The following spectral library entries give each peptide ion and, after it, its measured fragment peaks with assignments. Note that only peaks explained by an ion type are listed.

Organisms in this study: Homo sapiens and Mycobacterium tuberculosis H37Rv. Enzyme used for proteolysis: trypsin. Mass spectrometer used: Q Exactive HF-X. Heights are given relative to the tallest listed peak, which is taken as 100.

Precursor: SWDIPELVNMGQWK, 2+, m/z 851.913
101.071	3	immonium Q
129.102	10	y1-H2O
147.112	5	y1
159.091	8	immonium W
199.107	4	internal-PE-CO
227.102	13	internal-PE
246.123	26	a2
274.118	46	b2
302.113	10	internal-WD
333.191	6	y2
340.186	12	internal-IPE
389.144	100	b3
439.254	4	internal-PELV
518.271	10	y4
601.304	4	y10^2
649.311	8	y5
684.336	3	internal-PELVNM
763.354	15	y6
862.422	8	y7
975.506	8	y8
1104.549	4	y9
1184.578	5	y10-NH3
1201.601	50	y10
Confidence in the match: 99%

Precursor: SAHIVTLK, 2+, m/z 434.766
110.072	69	immonium H
129.102	100	y1-H2O
130.086	57	y1-NH3
131.081	26	a2
147.113	84	y1
260.196	17	y2
296.135	56	b3
355.731	82	y6^2
361.243	17	y3
409.219	23	b4
460.313	20	y4
573.397	33	y5
591.324	22	b6-H2O
Confidence in the match: 99%

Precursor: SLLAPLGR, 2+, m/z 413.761
157.134	14	internal-LA-CO
158.092	14	y1-NH3
173.128	100	a2
175.119	13	y1
185.128	9	internal-LA
201.123	53	b2
221.642	27	y4^2
314.207	13	b3
425.250	9	y4-NH3
442.277	64	y4
513.313	42	y5
626.397	71	y6
Confidence in the match: 95%